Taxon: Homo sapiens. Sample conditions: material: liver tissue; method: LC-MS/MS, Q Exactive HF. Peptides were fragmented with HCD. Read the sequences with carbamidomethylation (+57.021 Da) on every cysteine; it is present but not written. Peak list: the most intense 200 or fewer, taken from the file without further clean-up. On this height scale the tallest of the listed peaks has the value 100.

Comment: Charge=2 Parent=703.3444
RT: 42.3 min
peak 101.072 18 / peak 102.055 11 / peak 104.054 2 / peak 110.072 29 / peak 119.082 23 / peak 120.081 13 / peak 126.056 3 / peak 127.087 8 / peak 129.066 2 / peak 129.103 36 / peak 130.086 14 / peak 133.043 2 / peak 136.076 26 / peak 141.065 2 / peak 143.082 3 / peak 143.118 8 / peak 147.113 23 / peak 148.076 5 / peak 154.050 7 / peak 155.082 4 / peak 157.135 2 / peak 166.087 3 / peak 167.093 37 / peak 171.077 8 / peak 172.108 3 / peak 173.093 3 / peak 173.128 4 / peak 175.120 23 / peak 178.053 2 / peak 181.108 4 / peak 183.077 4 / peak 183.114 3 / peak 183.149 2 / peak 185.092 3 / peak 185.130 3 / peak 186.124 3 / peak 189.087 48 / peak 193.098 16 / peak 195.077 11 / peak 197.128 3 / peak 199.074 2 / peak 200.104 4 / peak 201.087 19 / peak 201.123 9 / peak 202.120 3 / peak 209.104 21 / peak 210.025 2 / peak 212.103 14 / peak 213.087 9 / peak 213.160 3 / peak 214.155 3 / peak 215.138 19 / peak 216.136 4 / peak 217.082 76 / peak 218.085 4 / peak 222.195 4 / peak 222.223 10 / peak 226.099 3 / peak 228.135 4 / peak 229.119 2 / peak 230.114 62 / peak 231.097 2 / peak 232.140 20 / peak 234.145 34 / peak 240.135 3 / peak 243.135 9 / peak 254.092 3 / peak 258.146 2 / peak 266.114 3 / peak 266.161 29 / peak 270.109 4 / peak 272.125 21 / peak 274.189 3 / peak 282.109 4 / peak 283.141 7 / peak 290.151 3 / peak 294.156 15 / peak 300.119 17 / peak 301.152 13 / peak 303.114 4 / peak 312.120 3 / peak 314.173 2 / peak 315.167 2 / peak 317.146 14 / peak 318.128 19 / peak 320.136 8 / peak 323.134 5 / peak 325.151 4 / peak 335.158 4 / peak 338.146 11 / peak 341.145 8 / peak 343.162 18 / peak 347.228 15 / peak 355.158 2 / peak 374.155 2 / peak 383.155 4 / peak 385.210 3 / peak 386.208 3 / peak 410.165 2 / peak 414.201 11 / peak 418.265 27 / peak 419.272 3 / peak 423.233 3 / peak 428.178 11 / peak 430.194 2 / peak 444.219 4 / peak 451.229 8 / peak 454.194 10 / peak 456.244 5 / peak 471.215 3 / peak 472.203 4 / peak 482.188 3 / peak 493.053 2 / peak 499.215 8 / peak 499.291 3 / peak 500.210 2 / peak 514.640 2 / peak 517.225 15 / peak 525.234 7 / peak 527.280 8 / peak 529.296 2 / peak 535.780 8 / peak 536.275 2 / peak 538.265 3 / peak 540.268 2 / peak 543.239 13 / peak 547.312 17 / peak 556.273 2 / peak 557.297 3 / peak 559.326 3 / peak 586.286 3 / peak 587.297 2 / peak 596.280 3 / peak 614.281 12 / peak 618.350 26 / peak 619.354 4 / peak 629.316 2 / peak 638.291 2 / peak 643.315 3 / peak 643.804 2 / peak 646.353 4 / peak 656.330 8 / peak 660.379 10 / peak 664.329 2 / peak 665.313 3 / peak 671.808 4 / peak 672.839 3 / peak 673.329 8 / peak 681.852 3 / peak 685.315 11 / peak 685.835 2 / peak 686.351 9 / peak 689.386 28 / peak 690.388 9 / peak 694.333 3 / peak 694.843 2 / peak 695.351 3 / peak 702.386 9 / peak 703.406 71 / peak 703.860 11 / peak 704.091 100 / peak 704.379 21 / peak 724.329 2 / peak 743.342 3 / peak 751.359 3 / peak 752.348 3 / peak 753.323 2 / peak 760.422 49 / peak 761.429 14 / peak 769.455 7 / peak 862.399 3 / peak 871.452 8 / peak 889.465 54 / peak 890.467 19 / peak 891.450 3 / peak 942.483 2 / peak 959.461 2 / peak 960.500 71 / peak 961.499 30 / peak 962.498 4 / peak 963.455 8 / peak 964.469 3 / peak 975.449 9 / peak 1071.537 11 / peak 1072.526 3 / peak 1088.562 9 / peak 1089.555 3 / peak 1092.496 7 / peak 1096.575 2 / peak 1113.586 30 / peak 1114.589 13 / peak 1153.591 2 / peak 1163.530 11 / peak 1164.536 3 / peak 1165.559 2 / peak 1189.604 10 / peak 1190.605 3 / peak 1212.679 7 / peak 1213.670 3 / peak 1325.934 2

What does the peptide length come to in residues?
Peptide length = 14 residues.

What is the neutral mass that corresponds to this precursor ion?
1404.674 Da, found by subtracting 1.00728 from the m/z and multiplying the difference by 2.

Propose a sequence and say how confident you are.
SETQAEAAAEALSK (confidence 99%)

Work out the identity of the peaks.
immonium Q = 101.07 | immonium E = 102.06 | y1-H2O = 129.10 | y1-NH3 = 130.09 | internal-AA = 143.08 | y1 = 147.11 | internal-AL-CO = 157.14 | internal-QA-CO = 172.11 | internal-AE-CO = 173.09 | internal-LS-CO = 173.13 | internal-AE-H2O = 183.08 | internal-LS-H2O = 183.11 | internal-AL = 185.13 | a2 = 189.09 | b2-H2O = 199.07 | internal-QA = 200.10 | internal-AE = 201.09 | internal-LS = 201.12 | internal-TQ-CO = 202.12 | internal-TQ-H2O = 212.10 | internal-ET-H2O = 213.09 | y2-H2O = 216.14 | b2 = 217.08 | b2 isotope = 218.09 | internal-TQ = 230.11 | internal-ET = 231.10 | y2 = 234.15 | internal-AEA = 272.13 | internal-TQA-H2O = 283.14 | b3-H2O = 300.12 | internal-TQA = 301.15 | internal-EAL = 314.17 | b3 = 318.13 | internal-AEAA = 343.16 | y3 = 347.23 | internal-AEAL = 385.21 | y4 = 418.27 | y4 isotope = 419.27 | b4-H2O = 428.18 | internal-ETQA = 430.19 | b5-H2O = 499.22 | b5 = 517.23 | y5-H2O = 529.30 | y11-H2O++ = 535.78 | y11-NH3++ = 536.28 | y5 = 547.31 | y6 = 618.35 | y6 isotope = 619.35 | y7 = 689.39 | y7 isotope = 690.39 | precursor-H2O++ = 694.33 | y8 = 760.42 | y8 isotope = 761.43 | y9-H2O = 871.45 | y9 = 889.47 | y9 isotope = 890.47 | y10-H2O = 942.48 | y10 = 960.50 | y10 isotope = 961.50 | y10 2nd isotope = 962.50 | y11-NH3 = 1071.54 | y11 = 1088.56 | y12 = 1189.60 | y12 isotope = 1190.61

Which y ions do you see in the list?
y1, y2, y3, y4, y5, y6, y7, y8, y9, y10, y11 and y12.